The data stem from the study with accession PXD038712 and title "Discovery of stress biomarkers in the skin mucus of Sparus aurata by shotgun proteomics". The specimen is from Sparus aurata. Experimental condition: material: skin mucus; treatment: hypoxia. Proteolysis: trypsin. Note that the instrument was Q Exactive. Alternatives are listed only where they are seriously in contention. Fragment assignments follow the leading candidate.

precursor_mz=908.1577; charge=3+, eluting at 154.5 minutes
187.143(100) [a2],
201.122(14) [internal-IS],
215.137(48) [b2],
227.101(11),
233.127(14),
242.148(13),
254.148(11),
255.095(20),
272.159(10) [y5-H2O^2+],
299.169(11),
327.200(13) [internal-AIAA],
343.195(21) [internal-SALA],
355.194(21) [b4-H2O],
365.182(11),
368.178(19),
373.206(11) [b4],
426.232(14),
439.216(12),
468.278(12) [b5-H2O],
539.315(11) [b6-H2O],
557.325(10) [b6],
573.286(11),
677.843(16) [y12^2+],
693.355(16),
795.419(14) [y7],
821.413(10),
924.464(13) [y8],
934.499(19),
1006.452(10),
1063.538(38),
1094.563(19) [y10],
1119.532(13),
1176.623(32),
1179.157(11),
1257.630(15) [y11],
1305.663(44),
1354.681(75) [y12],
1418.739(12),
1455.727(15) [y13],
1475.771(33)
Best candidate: TISALAIAALAEAATPYGIESFDSVLK - fairly confident
Formula: C124H200N28O40 | Monoisotopic mass: 2721.4477 Da | Precursor error: +1.3 ppm | Backbone bonds with an ion: 9 of 26 | Source protein: Splicing factor 3B subunit 1 (SF3B1, A0A671YK81) | Residues: 713-739 | Protein's organism: Sparus aurata